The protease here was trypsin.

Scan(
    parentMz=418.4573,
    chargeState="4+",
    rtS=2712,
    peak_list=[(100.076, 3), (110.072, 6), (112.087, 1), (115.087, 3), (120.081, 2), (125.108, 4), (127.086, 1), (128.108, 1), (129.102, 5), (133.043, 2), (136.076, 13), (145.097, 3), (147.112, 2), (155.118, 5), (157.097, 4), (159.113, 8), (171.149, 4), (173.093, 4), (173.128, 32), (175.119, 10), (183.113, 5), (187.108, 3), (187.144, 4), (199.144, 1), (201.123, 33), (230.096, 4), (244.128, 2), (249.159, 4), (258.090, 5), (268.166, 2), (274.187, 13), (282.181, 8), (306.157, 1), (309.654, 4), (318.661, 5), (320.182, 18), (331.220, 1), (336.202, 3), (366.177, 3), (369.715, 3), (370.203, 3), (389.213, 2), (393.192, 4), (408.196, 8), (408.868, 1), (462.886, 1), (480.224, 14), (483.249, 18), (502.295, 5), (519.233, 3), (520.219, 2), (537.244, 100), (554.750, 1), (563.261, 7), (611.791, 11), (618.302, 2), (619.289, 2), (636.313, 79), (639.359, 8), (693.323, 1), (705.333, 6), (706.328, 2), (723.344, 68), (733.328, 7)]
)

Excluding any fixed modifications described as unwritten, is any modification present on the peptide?
Yes - carbamidomethylation on C6.

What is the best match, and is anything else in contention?
1. ATIYPC[+57.0215]PEHAAERR (confidence 0.99)

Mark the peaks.
m/z 110.072: immonium H
m/z 112.087: immonium R-NH3
m/z 133.043: immonium C(cam)
m/z 136.076: immonium Y
m/z 145.097: a2
m/z 173.093: b2
m/z 175.119: y1
m/z 268.166: b3-H2O
m/z 331.220: y2
m/z 370.203: y6²⁺
m/z 408.196: y10³⁺
m/z 483.249: y8²⁺
m/z 554.750: y9-NH3²⁺
m/z 563.261: y9²⁺
m/z 611.791: y10²⁺
m/z 693.323: y11²⁺
m/z 706.328: b6
Probable second peptide in the scan: LSVGSSMR, 2+, precursor 418.72. Ions: b2 201.123, y2 306.157, y3 393.192, y4 480.224, y5 537.244, y6 636.313, y7 723.344